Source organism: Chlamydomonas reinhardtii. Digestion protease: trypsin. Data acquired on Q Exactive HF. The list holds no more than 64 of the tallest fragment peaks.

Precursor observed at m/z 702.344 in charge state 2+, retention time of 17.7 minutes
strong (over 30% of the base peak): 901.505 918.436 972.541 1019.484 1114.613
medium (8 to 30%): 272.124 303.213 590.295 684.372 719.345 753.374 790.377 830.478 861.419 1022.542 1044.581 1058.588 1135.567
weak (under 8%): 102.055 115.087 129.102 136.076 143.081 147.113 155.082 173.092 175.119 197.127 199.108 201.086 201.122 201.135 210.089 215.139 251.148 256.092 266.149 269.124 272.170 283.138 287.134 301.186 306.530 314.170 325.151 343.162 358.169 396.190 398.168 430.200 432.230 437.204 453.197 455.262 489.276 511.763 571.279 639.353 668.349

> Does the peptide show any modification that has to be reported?
Negative.

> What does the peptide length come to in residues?
The peptide is 15 residues long.

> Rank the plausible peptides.
AAEITGAAESAMGPK (confident)

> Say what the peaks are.
y1 = 147.113, y3 = 301.186, y4 = 432.230, y6 = 590.295, y7 = 719.345, y8 = 790.377, y9 = 861.419, y10 = 918.436, y11 = 1019.484, b2 = 143.081, b3 = 272.124, y1-H2O = 129.102, a2 = 115.087, int(GP) = 155.082, int(AE-CO) = 173.092, int(IT-H2O) = 197.127, int(AE) = 201.086, int(IT) = 215.139, int(AEI) = 314.170, imm(E) = 102.055